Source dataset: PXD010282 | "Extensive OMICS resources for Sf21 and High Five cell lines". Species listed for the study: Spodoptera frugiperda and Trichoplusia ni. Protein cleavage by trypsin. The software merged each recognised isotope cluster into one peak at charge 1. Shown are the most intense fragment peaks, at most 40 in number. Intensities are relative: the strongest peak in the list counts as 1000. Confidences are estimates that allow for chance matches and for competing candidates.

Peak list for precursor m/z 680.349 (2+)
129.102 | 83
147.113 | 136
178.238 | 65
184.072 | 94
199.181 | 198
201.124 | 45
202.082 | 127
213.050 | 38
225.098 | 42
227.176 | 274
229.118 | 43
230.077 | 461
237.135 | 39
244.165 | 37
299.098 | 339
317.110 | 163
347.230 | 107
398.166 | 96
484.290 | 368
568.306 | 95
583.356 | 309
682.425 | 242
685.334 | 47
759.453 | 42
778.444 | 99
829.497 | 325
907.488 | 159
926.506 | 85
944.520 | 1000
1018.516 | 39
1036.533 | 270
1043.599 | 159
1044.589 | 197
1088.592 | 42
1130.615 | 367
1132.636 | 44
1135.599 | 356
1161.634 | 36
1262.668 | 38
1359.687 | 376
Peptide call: NDSVDFVVHSLK
Confidence: 0.99
Close rivals: none close
Modified residues: none
Elemental formula: C60H94N16O20
Theoretical neutral mass: 1358.6830 Da
Matched intensity: 69%
Cleavages seen: 9 of 11
Protein: hydroxymethylbilane synthase (LOC113505143, A0A7E5WRT1)
Protein's organism: Trichoplusia ni
Precursor neutral mass: 1358.683 Da
Labelled peaks:
ion	m/z
y1	147.113
y3	347.230
y4	484.290
y5	583.356
y6	682.425
y7	829.497
y8	944.520
y9	1043.599
y10	1130.615
b2	230.077
b3	317.110
y1-18	129.102
y8-18	926.506
b2-17	213.050
b3-18	299.098
b4-18	398.166
a2	202.082
parent	1359.687
internal SL	201.124
internal HS	225.098
internal VH	237.135